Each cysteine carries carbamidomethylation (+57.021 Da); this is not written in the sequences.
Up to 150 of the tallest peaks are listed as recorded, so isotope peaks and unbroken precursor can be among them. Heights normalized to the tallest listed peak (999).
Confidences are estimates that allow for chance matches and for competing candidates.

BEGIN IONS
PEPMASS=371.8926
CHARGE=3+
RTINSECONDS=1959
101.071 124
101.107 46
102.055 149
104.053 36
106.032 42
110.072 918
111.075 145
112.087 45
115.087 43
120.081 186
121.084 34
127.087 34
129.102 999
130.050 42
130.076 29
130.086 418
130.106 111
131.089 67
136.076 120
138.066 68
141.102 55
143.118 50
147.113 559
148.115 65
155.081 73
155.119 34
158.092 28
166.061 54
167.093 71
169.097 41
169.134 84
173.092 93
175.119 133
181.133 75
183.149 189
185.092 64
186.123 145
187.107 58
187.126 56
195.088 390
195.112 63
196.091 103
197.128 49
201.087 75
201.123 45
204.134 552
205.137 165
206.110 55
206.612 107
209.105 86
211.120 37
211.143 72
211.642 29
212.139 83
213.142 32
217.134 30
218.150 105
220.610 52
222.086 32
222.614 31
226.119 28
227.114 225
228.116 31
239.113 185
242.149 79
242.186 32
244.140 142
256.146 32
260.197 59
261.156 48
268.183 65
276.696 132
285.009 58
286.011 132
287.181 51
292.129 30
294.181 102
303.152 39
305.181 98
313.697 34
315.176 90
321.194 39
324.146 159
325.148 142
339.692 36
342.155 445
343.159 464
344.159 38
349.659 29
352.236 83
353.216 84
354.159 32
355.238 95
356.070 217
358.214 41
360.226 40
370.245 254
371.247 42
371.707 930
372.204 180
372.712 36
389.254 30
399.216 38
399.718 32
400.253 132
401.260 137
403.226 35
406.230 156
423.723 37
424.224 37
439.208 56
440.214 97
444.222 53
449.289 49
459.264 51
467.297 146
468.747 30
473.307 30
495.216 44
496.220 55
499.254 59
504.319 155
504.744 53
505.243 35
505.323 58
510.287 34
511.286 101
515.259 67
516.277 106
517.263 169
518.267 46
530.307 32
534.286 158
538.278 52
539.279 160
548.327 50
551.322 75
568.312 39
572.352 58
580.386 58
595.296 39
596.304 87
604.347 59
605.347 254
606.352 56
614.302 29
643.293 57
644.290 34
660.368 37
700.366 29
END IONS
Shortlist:
- KLQPIQTSAK | 0.99
Modified residues: none
Molecular formula: C49H88N14O15
Monoisotopic mass: 1112.6554 Da
Error: +0.5 ppm
Share of listed intensity explained: 24%
Cleavages seen: 8 of 9
Order taken from the database: K1-L2
Ion assignments:
- 129.102: y1-H2O
- 147.113: y1
- 130.086: y1-NH3
- 370.245: b3
- 517.263: y5-NH3
- 534.286: y5
- 406.230: y4
- 467.297: b4
- 101.071: imm Q
- 516.277: y5-H2O
- 218.150: y2
- 305.181: y3
- 353.216: b3-NH3
- 352.236: b3-H2O
- 131.089: y1-NH3 isotope
- 148.115: y1 isotope
- 580.386: b5
- 449.289: b4-H2O
- 518.267: y5-NH3 isotope
- 101.107: a1
- 201.123: y2-NH3
- 371.247: b3 isotope
- 242.186: b2
Apparently also in the isolation window: HGFPVGK, 2+, precursor 371.21. Ions: b2 195.088, y2 204.134, b3 342.155, y4 400.253, b4 439.208, b5 538.278, b6 595.296, y6 604.347

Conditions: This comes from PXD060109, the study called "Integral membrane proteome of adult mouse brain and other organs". The sample analysed here came from Mus musculus. The proteins underwent trypsin digestion.